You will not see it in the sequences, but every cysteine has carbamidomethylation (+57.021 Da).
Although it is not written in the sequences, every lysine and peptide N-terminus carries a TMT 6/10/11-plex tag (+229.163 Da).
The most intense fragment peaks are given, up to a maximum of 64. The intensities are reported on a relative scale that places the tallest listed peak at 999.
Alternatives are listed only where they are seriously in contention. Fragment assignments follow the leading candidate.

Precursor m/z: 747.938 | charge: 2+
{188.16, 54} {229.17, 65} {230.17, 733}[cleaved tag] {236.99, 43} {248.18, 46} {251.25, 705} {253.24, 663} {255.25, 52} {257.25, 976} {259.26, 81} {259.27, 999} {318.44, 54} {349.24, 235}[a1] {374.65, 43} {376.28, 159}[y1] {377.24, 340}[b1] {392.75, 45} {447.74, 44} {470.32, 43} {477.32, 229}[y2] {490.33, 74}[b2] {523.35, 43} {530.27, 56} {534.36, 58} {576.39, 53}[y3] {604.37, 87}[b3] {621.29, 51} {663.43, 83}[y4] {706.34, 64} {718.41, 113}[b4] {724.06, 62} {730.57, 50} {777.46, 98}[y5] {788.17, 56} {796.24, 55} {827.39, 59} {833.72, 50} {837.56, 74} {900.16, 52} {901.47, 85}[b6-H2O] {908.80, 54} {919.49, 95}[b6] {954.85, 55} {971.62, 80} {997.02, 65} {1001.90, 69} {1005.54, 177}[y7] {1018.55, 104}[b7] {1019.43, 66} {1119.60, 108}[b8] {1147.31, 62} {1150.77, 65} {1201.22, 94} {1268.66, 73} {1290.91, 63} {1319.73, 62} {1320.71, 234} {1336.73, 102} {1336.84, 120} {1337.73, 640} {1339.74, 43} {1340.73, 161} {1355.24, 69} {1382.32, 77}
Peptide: FINNNSVTK
Assignment confidence: firm
Other candidates: none
Modified residues: only the fixed ones | Elemental formula: C61[13C]8H113N15[15N]2O19 | Calculated mass: 1493.8608 Da | Explained intensity: 29% | Bonds covered: 8 of 8 | Measured neutral mass: 1493.861 Da | Stretches of unproven order: none

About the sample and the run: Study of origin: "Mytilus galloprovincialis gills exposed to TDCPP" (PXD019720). This one is from Mytilus galloprovincialis. Experimental condition: run type: fraction series; material: gills; mixed conditions: control, solvent control (acetone) and TDCPP 10 µg/L at 7 and 28 days; extract: high pH reversed-phase peptide fraction; fraction: fraction 7. Proteolytic enzyme: trypsin. Instrument: LTQ Orbitrap Elite.